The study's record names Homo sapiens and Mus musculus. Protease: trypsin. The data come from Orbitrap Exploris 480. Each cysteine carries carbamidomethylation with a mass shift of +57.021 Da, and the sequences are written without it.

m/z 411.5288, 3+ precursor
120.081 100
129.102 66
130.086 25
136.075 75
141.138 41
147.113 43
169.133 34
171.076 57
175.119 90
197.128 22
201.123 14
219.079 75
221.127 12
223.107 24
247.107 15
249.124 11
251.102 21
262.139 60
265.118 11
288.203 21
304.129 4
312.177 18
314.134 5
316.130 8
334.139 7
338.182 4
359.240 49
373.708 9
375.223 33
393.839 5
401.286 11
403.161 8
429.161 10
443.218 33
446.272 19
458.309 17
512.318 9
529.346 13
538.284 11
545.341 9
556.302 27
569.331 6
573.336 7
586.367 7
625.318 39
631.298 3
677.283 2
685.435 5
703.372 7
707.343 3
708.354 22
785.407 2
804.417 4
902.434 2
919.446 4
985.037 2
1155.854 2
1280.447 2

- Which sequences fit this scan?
  - PSEDTFLMHR | almost certain, 99%

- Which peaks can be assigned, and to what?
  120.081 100 Imm-F
129.102 66 none
130.086 25 none
136.075 75 none
141.138 41 none
147.113 43 none
169.133 34 none
171.076 57 none
175.119 90 y1
197.128 22 none
201.123 14 none
219.079 75 none
221.127 12 none
223.107 24 none
247.107 15 none
249.124 11 none
251.102 21 none
262.139 60 none
265.118 11 none
288.203 21 none
304.129 4 none
312.177 18 y2
314.134 5 b3
316.130 8 none
334.139 7 none
338.182 4 none
359.240 49 none
373.708 9 none
375.223 33 none
393.839 5 none
401.286 11 none
403.161 8 none
429.161 10 b4
443.218 33 y3
446.272 19 none
458.309 17 none
512.318 9 none
529.346 13 none
538.284 11 none
545.341 9 none
556.302 27 y4
569.331 6 none
573.336 7 none
586.367 7 none
625.318 39 none
631.298 3 none
677.283 2 b6
685.435 5 none
703.372 7 y5
707.343 3 none
708.354 22 none
785.407 2 none
804.417 4 y6
902.434 2 none
919.446 4 y7
985.037 2 none
1155.854 2 none
1280.447 2 none